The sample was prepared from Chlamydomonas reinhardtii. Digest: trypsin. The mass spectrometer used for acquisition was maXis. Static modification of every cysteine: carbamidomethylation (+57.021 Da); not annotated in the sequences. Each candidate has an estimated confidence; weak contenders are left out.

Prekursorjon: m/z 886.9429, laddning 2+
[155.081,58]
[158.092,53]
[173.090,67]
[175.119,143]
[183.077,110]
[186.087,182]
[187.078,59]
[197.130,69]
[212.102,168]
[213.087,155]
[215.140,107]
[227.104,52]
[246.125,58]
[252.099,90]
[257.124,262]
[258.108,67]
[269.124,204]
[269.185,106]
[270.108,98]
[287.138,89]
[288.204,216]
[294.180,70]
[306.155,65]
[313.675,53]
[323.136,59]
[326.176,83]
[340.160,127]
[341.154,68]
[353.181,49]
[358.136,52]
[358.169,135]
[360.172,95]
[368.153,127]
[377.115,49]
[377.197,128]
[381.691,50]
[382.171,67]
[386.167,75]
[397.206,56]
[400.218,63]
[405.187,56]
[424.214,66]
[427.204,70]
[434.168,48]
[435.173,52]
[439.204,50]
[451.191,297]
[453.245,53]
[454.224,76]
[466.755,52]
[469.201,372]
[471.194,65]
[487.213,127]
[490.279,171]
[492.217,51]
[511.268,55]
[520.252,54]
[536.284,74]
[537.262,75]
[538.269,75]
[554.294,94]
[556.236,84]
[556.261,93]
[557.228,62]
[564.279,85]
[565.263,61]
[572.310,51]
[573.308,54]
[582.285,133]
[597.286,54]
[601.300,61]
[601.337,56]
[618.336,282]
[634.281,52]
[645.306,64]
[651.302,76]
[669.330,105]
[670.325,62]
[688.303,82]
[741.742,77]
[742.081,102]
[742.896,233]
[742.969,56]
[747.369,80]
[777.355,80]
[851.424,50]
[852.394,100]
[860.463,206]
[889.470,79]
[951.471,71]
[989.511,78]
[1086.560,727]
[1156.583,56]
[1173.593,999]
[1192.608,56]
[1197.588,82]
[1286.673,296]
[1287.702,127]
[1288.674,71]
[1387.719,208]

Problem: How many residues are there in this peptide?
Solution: The peptide is 16 residues long.

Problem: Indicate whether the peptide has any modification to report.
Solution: Modifications to report: none.

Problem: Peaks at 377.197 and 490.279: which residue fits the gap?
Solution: The residue mass of leucine or isoleucine (L/I) is 113.084, which matches the gap of 113.082.

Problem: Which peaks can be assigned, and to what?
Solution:
175.12 → y1 +R
306.16 → y2 +M
377.20 → y3 +A
490.28 → y4 +L
618.34 → y5 +Q
860.46 → y7 +LE
989.51 → y8 +E
1086.56 → y9 +P
1173.59 → y10 +S
1286.67 → y11 +I
1387.72 → y12 +T
258.11 → b3 +EAG
386.17 → b4 +Q
487.21 → b5 +T
158.09 → y1-NH3
360.17 → y3-NH3
183.08 → b2-H2O
368.15 → b4-H2O
469.20 → b5-H2O
582.29 → b6-H2O
173.09 → a2
358.17 → a4
186.09 → internal GQ
197.13 → internal TI-H2O
215.14 → internal TI
257.12 → internal AGQ
400.22 → internal GQTI
597.29 → internal PELEQ

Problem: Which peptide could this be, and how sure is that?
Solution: EAGQTISPELEQLAMR [firm, 99%]